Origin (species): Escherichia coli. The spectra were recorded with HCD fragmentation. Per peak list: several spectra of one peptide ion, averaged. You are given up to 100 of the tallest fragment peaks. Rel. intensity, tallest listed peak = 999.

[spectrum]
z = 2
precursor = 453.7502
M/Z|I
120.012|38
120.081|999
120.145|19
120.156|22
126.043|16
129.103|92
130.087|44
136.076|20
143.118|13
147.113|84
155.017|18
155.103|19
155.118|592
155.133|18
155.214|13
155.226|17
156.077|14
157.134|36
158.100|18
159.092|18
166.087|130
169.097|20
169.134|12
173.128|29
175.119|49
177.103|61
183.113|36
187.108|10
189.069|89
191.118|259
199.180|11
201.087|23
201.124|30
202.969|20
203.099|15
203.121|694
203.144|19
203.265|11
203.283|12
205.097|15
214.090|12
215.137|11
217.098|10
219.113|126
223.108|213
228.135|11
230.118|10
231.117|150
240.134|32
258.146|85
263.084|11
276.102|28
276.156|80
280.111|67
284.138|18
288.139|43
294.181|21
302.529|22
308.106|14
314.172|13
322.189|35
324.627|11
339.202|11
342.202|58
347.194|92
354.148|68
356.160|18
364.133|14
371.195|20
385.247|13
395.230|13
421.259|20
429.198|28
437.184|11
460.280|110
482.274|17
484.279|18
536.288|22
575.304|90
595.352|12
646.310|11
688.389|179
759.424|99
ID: FALDLAEK
Chance of being right: 99%
Mods: none
Calculated monoisotopic mass: 905.4858 Da
Explained intensity: 44%
Backbone bonds with an ion: 7 of 7
Order not shown by the fragments: none
Fragment assignments: {"120.081": "F immonium", "129.103": "y1-H2O", "130.087": "y1-NH3", "147.113": "y1", "191.118": "a2", "201.087": "internal AE", "219.113": "b2", "258.146": "y2-H2O", "276.156": "y2", "314.172": "internal LAE", "342.202": "internal LDL", "347.194": "y3", "429.198": "internal DLAE", "460.280": "y4", "575.304": "y5", "688.389": "y6", "759.424": "y7"}